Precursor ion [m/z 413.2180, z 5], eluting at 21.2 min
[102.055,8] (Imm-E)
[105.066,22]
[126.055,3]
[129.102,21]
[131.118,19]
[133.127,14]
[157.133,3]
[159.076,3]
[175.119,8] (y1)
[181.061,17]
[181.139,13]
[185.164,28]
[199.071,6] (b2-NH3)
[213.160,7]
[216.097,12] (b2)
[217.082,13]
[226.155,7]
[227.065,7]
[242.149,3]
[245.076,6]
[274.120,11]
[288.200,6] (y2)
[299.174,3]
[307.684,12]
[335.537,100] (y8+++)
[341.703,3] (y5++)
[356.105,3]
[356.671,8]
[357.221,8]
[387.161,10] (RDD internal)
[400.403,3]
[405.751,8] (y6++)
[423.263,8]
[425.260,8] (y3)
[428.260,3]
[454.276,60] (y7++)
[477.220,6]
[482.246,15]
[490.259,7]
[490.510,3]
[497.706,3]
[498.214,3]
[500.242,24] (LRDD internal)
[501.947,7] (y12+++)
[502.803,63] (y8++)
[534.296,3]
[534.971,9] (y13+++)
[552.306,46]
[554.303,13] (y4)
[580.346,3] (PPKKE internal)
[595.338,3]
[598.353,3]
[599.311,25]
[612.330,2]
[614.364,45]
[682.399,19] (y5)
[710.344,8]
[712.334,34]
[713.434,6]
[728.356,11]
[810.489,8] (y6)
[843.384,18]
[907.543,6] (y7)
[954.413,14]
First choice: SQDEVLRDDPPKKEHLR (prob. 99%)
Elemental formula: C87H144N28O30
Backbone bonds with an ion: 11 of 16
Protein's organism: Homo sapiens
Measured neutral mass: 2061.054 Da

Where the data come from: Sample from Homo sapiens. Recorded for this sample: extract: whole proteome; method: triplex SILAC (light/medium/heavy), basic reversed-phase fractionation, Q Exactive; silac mix: light lenalidomide 1 uM, medium lenalidomide 10 uM, heavy DMSO; fraction: 08. The protease here was trypsin. Note that fragmentation was by HCD.